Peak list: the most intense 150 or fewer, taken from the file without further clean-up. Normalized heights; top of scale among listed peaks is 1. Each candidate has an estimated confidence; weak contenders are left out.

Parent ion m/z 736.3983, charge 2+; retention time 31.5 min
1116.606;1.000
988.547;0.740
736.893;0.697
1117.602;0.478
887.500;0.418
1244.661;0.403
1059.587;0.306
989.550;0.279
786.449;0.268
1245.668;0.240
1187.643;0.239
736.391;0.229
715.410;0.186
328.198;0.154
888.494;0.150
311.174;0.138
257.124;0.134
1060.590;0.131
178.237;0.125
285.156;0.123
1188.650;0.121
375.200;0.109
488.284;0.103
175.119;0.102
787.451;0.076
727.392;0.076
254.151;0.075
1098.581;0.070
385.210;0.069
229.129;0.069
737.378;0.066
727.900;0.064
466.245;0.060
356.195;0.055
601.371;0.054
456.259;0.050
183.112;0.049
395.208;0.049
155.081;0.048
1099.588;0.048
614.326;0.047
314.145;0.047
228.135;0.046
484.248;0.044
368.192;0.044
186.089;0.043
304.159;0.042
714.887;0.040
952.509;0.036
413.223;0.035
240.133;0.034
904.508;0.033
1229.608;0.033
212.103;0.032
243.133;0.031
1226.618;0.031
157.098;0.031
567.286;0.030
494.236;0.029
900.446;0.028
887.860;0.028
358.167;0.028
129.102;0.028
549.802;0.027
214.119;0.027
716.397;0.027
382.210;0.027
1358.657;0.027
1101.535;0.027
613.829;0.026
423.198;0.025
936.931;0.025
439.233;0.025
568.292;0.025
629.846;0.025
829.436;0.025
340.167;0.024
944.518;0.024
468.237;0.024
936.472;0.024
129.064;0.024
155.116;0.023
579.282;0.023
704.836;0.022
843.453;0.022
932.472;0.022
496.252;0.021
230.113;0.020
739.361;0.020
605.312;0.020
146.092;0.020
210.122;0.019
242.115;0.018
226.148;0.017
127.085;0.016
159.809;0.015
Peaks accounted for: 175.12 (y1) | 304.16 (y2) | 375.20 (y3) | 488.28 (y4) | 601.37 (y5) | 715.41 (y6) | 786.45 (y7) | 887.50 (y8) | 988.55 (y9) | 1059.59 (y10) | 1116.61 (y11) | 1187.64 (y12) | 1244.66 (y13) | 129.06 (b2) | 228.14 (b3) | 285.16 (b4) | 356.20 (b5) | 484.25 (b7) | 358.17 (y3-NH3) | 1098.58 (y11-H2O) | 549.80 (y11-H2O²⁺) | 613.83 (y13-H2O²⁺) | 614.33 (y13-NH3²⁺) | 210.12 (b3-H2O) | 395.21 (b6-H2O) | 466.25 (b7-H2O) | 567.29 (b8-H2O) | 328.20 (a5) | 456.26 (a7) | 727.39 (p-H2O²⁺) | 129.10 (internal GV-CO) | 157.10 (internal GV) | 186.09 (internal AN) | 212.10 (internal GAT-H2O) | 214.12 (internal GVG) | 230.11 (internal GAT) | 257.12 (internal GAGA) | 787.45 (y7 13C) | 989.55 (y9 13C) | 1060.59 (y10 13C) | 1099.59 (y11-H2O 13C) | 1117.60 (y11 13C) | 1188.65 (y12 13C) | 1245.67 (y13 13C)
Peptide call: AGVGAGATTANLLAER - 99%
Elemental formula: C61H106N20O22
Theoretical neutral mass: 1470.7791 Da
Error: +2.0 ppm
Matched intensity: 70%
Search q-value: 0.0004
Observed mass: 1470.782 Da
Order taken from the database: A1-G2

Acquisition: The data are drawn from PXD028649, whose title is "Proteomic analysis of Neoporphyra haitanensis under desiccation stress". The sample was prepared from Pyropia haitanensis. The sample: material: thalli; treatment: hydrated (control). Digestion of the proteins employed trypsin. Instrument used: Orbitrap Fusion Lumos. Fragmentation used: HCD.